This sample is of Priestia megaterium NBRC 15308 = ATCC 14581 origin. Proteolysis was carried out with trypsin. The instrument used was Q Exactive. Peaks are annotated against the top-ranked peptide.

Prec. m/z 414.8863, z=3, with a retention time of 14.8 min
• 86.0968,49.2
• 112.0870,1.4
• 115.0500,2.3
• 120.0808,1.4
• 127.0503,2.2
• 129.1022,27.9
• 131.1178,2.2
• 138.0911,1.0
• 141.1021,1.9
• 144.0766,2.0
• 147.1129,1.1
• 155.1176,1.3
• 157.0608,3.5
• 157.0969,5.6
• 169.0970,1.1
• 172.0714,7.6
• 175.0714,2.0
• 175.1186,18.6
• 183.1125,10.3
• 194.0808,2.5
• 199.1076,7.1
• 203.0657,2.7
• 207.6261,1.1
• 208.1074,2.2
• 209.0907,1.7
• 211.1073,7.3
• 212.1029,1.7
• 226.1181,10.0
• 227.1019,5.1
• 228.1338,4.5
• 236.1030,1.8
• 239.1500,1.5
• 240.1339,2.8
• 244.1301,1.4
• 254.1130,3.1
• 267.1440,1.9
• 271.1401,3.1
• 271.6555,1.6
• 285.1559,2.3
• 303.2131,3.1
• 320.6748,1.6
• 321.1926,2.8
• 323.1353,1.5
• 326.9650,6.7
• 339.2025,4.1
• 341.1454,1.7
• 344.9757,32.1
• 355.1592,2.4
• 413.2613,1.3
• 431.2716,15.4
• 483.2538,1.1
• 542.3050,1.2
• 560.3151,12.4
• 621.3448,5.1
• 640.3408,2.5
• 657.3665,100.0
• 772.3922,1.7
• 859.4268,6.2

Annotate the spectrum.
175.1186 is y1+ +R, 303.2131 is y2+ +K, 431.2716 is y3+ +Q, 560.3151 is y4+ +E, 657.3665 is y5+ +P, 772.3922 is y6+ +D, 859.4268 is y7+ +S, 228.1338 is b2+ +LN, 285.1559 is b3+ +G, 413.2613 is y3-H2O+, 207.6261 is y3-NH3++, 542.3050 is y4-H2O+, 271.6555 is y4-H2O++, 640.3408 is y5-NH3+, 320.6748 is y5-NH3++, 211.1073 is b2-NH3+, 267.1440 is b3-H2O+, 129.1022 is int. GV-CO, 144.0766 is int. NG-CO, 157.0969 is int. GV, 172.0714 is int. NG, 175.0714 is int. SD-CO, 199.1076 is int. PE-CO, 203.0657 is int. SD, 209.0907 is int. PE-H2O, 226.1181 is int. GVS-H2O, 227.1019 is int. PE, 244.1301 is int. GVS, 271.1401 is int. NGV, 355.1592 is int. PEQ, 483.2538 is int. PEQK, 86.0968 is immonium L/I, 112.0870 is immonium R-NH3

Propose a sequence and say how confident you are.
  LNGVSDPEQKR: 0.99

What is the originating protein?
GMP synthase [glutamine-hydrolyzing] (guaA, A0A0B6AGB1), residues 282 to 292.

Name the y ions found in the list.
y1, y2, y3, y4, y5, y6 and y7.

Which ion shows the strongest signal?
m/z 657.3665 corresponds to y5+, i.e. the last 5 residues (PEQKR), charge 1+.

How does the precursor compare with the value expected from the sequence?
Theoretical m/z = 414.8861, thus error = +0.5 ppm.